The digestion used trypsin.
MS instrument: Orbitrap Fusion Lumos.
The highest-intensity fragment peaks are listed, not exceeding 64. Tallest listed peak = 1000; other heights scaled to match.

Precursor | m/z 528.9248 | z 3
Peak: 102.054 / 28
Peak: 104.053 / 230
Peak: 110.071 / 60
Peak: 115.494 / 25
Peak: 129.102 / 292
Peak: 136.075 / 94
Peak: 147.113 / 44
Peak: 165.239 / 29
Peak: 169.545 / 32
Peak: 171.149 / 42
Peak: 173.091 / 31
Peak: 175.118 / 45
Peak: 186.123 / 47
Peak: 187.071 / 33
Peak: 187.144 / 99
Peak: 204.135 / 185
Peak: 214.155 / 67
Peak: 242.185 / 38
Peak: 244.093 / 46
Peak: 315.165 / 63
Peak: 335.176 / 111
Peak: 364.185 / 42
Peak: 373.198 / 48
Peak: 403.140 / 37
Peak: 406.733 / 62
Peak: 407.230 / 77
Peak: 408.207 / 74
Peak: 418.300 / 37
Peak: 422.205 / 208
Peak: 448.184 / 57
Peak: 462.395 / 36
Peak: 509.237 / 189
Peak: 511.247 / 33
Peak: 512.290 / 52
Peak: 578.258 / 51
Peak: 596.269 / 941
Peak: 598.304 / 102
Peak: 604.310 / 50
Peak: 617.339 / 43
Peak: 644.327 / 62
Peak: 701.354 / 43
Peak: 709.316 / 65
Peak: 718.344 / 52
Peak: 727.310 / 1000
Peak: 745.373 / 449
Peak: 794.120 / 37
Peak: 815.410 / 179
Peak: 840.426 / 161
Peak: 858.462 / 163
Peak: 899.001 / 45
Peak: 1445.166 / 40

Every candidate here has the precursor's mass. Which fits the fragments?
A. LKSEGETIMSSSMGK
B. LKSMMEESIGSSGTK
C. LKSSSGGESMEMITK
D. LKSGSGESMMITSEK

A = LKSEGETIMSSSMGK.

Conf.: 0.99
Explained peaks: y1 (147.113), y2 (204.135), y3 (335.176), y4 (422.205), y5 (509.237), y6 (596.269), y7 (727.310), b2 (242.185), b6 (644.327), b7 (745.373), b8 (858.462), y1-H2O (129.102), y2-H2O (186.123), y6-H2O (578.258), b7-H2O 2+ (364.185), EG internal (187.071), immonium E (102.054), immonium M (104.053)